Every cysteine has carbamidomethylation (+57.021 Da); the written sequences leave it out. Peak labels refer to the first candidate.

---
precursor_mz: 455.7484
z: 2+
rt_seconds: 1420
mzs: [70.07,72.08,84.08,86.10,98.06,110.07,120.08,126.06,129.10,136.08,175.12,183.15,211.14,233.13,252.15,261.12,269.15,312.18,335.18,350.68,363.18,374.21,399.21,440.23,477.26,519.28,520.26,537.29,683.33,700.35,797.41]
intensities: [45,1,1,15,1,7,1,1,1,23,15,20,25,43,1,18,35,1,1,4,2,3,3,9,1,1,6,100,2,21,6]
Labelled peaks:
immonium P	70.07
immonium L/I	86.10
immonium H	110.07
immonium Y	136.08
y1+	175.12
a2+	183.15
b2+	211.14
int PY-CO	233.13
int PY	261.12
y5++	269.15
y2+	312.18
y6++	350.68
int PGAH	363.18
b3+	374.21
y7++	399.21
y4+	440.23
y5-NH3+	520.26
y5+	537.29
y6-NH3+	683.33
y6+	700.35
y7+	797.41
Possible peptides: {"LPYPGAHR": "99%"}
PTMs: none
Molecular formula: C42H63N13O10
Calculated monoisotopic mass: 909.4821 Da
Precursor error: +0.2 ppm
Share of listed intensity explained: 97%
From protein: Platelet-derived growth factor (PDGF) family profile domain-containing protein (DPMN_116218, A0A9D4QTC7)
Measured neutral mass: 909.482 Da
Order not fixed by the main ion series: G5-A6

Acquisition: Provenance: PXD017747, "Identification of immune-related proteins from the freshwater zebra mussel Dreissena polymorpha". In terms of species, the sample is from Dreissena polymorpha. Digestion protease: trypsin. These spectra were measured on Q Exactive HF.